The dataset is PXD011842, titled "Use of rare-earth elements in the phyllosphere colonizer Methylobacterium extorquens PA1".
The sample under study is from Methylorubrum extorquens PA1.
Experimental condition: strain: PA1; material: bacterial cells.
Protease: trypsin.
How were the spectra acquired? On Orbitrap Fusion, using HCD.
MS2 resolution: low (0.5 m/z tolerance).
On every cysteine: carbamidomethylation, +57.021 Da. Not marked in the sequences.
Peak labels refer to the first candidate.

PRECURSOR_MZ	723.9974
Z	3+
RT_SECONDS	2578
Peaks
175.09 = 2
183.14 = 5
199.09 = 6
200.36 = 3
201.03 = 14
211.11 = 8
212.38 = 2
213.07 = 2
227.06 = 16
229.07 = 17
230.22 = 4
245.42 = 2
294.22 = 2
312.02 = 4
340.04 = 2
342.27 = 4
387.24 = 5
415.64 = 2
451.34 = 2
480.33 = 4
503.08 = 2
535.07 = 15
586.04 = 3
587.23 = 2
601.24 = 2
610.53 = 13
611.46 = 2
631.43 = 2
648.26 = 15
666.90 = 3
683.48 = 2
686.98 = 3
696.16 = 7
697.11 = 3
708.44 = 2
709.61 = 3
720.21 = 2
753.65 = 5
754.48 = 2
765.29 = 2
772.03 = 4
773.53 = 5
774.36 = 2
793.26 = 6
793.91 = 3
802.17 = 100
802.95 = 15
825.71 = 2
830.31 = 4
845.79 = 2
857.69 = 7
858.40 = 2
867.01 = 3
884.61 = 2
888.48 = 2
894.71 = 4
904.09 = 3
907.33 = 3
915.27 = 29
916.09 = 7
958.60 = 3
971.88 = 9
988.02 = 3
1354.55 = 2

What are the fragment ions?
{"802.17": "y(15)^2+", "915.27": "y(17)^2+", "229.07": "b(2)", "648.26": "y(18)^3+", "535.07": "y(15)^3+", "201.03": "a(2)", "610.53": "y(17)^3+", "971.88": "y(18)^2+", "211.11": "b(2)-H2O", "773.53": "y(8)", "753.65": "y(14)^2+", "387.24": "y(8)^2+", "342.27": "b(3)", "175.09": "y(1)", "294.22": "y(6)^2+", "888.48": "y(9)", "631.43": "y(12)^2+", "774.36": "y(8) isotope"}

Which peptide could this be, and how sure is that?
EVLPEPDEEDEDGEGGKGLR, probability 0.99

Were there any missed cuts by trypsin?
1 skipped, after K17.

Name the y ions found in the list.
y1, y6, y8, y9, y12, y14, y15, y17 and y18.